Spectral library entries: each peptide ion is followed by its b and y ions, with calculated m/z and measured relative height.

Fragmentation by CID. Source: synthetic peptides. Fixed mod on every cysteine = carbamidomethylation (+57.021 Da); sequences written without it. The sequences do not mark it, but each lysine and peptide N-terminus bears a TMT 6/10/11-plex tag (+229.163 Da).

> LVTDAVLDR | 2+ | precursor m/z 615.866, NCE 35
> Peak: 175.119 / 5 [y(1)]
> Peak: 290.146 / 1 [y(2)]
> Peak: 343.254 / 17 [b(1)]
> Peak: 403.230 / 2 [y(3)]
> Peak: 442.323 / 11 [b(2)]
> Peak: 502.298 / 2 [y(4)]
> Peak: 543.370 / 5 [b(3)]
> Peak: 573.336 / 100 [y(5)]
> Peak: 658.397 / 98 [b(4)]
> Peak: 688.362 / 4 [y(6)]
> Peak: 729.434 / 22 [b(5)]
> Peak: 789.410 / 16 [y(7)]
> Peak: 828.503 / 30 [b(6)]
> Peak: 888.479 / 30 [y(8)]
> Peak: 941.587 / 12 [b(7)]
> Peak: 1056.614 / 50 [b(8)]

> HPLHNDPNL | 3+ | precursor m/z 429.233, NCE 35
> Peak: 132.102 / 1 [y(1)]
> Peak: 343.198 / 4 [y(3)]
> Peak: 367.229 / 2 [b(1)]
> Peak: 414.738 / 12 [b(5)^2]
> Peak: 460.235 / 2 [y(8)^2]
> Peak: 472.251 / 22 [b(6)^2]
> Peak: 520.777 / 2 [b(7)^2]
> Peak: 577.799 / 100 [b(8)^2]

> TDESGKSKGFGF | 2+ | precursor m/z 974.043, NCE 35
> Peak: 331.218 / 4 [b(1)]
> Peak: 446.245 / 36 [b(2)]
> Peak: 538.803 / 3 [b(6)^2]
> Peak: 575.287 / 13 [b(3)]
> Peak: 582.319 / 2 [b(7)^2]
> Peak: 614.876 / 2 [y(7)^2]
> Peak: 643.387 / 4 [y(8)^2]
> Peak: 662.319 / 4 [b(4)]
> Peak: 686.903 / 20 [y(9)^2]
> Peak: 719.341 / 4 [b(5)]
> Peak: 751.424 / 100 [y(10)^2]
> Peak: 760.948 / 28 [b(8)^2]
> Peak: 784.456 / 15 [y(5)]
> Peak: 789.459 / 31 [b(9)^2]
> Peak: 808.938 / 14 [y(11)^2]
> Peak: 862.993 / 54 [b(10)^2]
> Peak: 871.488 / 25 [y(6)]
> Peak: 891.504 / 40 [b(11)^2]
> Peak: 1076.599 / 14 [b(6)]
> Peak: 1163.631 / 7 [b(7)]
> Peak: 1228.745 / 4 [y(7)]
> Peak: 1285.767 / 11 [y(8)]
> Peak: 1372.799 / 19 [y(9)]
> Peak: 1501.842 / 30 [y(10)]
> Peak: 1616.868 / 9 [y(11)]

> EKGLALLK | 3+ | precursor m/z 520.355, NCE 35
> Peak: 359.213 / 20 [b(1)]
> Peak: 376.276 / 29 [y(1)]
> Peak: 387.250 / 18 [b(3)^2]
> Peak: 443.792 / 75 [b(4)^2]
> Peak: 479.310 / 100 [b(5)^2]
> Peak: 489.360 / 47 [y(2)]
> Peak: 535.852 / 53 [b(6)^2]
> Peak: 592.394 / 45 [b(7)^2]
> Peak: 600.926 / 18 [y(7)^2]
> Peak: 602.444 / 31 [y(3)]
> Peak: 673.481 / 35 [y(4)]
> Peak: 786.565 / 4 [y(5)]
> Peak: 843.586 / 5 [y(6)]
> Peak: 886.576 / 4 [b(4)]
> Peak: 1070.697 / 2 [b(6)]
> Peak: 1183.781 / 4 [b(7)]

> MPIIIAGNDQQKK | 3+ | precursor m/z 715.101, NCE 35
> Peak: 361.211 / 29 [b(1)]
> Peak: 367.270 / 2 [y(2)^2]
> Peak: 376.276 / 18 [y(1)]
> Peak: 431.300 / 4 [y(3)^2]
> Peak: 458.263 / 2 [b(2)]
> Peak: 495.329 / 58 [y(4)^2]
> Peak: 552.843 / 5 [y(5)^2]
> Peak: 571.348 / 10 [b(3)]
> Peak: 609.864 / 8 [y(6)^2]
> Peak: 638.375 / 10 [y(7)^2]
> Peak: 673.893 / 19 [y(8)^2]
> Peak: 684.432 / 19 [b(4)]
> Peak: 730.435 / 13 [y(9)^2]
> Peak: 733.534 / 7 [y(2)]
> Peak: 786.977 / 12 [y(10)^2]
> Peak: 797.516 / 10 [b(5)]
> Peak: 843.519 / 11 [y(11)^2]
> Peak: 861.592 / 6 [y(3)]
> Peak: 868.553 / 8 [b(6)]
> Peak: 884.513 / 17 [b(12)^2]
> Peak: 892.046 / 100 [y(12)^2]
> Peak: 925.574 / 4 [b(7)]
> Peak: 989.651 / 6 [y(4)]
> Peak: 1039.617 / 2 [b(8)]
> Peak: 1104.678 / 2 [y(5)]
> Peak: 1154.644 / 18 [b(9)]
> Peak: 1218.721 / 1 [y(6)]
> Peak: 1275.742 / 8 [y(7)]
> Peak: 1346.779 / 5 [y(8)]
> Peak: 1459.863 / 2 [y(9)]

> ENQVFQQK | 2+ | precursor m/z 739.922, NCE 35
> Peak: 359.213 / 29 [b(1)]
> Peak: 376.276 / 41 [y(1)]
> Peak: 473.256 / 36 [b(2)]
> Peak: 503.798 / 3 [y(6)^2]
> Peak: 504.334 / 38 [y(2)]
> Peak: 601.314 / 82 [b(3)]
> Peak: 632.393 / 39 [y(3)]
> Peak: 700.383 / 75 [b(4)]
> Peak: 779.461 / 100 [y(4)]
> Peak: 847.451 / 45 [b(5)]
> Peak: 878.530 / 40 [y(5)]
> Peak: 975.510 / 40 [b(6)]
> Peak: 1006.588 / 18 [y(6)]
> Peak: 1103.568 / 37 [b(7)]
> Peak: 1120.631 / 45 [y(7)]